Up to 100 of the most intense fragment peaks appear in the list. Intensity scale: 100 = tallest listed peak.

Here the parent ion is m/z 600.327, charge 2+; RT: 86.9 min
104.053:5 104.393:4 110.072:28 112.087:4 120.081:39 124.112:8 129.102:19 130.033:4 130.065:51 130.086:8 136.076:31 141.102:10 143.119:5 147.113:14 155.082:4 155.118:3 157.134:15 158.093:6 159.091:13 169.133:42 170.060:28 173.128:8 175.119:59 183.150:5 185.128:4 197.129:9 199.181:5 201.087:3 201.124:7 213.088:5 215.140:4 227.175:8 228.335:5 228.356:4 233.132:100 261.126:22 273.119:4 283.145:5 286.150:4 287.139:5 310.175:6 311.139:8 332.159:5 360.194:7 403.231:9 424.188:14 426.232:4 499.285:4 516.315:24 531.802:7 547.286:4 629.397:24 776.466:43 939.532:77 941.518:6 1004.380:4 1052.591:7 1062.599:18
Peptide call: M[+15.9949]IYFLLLDR [0.99]
Calculated monoisotopic mass: 1198.6420 Da | Species: Homo sapiens | Observed mass: 1198.639 Da | Residues the ladder does not order: M1-I2, L7-D8
Fragment ions:
104.053  imm(M)
112.087  imm(R-NH3)
120.081  imm(F)
136.076  imm(Y)
158.093  y1-NH3
175.119  y1
197.129  b2-CH4SO
199.181  int(LL-CO)
227.175  int(LL)
233.132  a2
261.126  b2
273.119  y2-NH3
283.145  int(YF-CO)
311.139  int(YF)
360.194  b3-CH4SO
403.231  y3
424.188  b3
499.285  y4-NH3
516.315  y4
629.397  y5
776.466  y6
939.532  y7

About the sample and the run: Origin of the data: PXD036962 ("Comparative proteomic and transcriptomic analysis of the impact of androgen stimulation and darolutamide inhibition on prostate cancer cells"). The sample derives from Homo sapiens. Recorded for this sample: strain: VCaP; material: prostate cancer cell line. Proteolytic enzyme: trypsin. Peptides were fragmented with HCD and the spectra were recorded on Q Exactive Plus.